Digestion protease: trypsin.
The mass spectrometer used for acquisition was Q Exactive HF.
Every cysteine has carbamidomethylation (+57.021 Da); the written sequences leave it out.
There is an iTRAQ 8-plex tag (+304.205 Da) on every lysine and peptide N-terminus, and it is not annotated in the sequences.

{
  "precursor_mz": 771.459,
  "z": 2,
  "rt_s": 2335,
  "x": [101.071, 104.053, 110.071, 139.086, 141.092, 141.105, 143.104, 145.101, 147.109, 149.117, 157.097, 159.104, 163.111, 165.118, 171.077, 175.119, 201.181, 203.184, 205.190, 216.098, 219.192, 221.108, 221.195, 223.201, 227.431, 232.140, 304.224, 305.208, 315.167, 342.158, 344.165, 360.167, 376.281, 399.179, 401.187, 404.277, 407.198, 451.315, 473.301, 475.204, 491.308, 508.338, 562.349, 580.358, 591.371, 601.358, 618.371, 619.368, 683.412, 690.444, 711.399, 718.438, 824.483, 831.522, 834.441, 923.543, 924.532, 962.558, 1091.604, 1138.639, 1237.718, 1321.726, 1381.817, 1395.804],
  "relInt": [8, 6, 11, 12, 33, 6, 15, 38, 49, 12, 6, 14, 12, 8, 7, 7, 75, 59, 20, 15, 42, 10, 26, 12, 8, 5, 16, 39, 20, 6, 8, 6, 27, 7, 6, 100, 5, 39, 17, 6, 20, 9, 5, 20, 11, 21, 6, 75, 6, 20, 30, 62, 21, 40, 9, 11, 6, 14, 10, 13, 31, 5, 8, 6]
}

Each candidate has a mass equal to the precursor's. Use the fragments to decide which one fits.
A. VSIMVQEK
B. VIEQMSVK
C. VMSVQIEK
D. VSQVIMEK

Option D, VSQVIMEK.

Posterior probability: 0.99
Peak annotations:
mz,ion
404.277,b1
619.368,b3
718.438,b4
831.522,b5
305.208,whole tag
451.315,y1
711.399,y3
376.281,a1
824.483,y4
601.358,b3-18
315.167,internal-SQV
580.358,y2
690.444,a4
491.308,b2
473.301,b2-18
216.098,internal-SQ
962.558,b6
1138.639,y7
923.543,y5
591.371,a3
1091.604,b7
101.071,imm. Q
104.053,imm. M
562.349,y2-18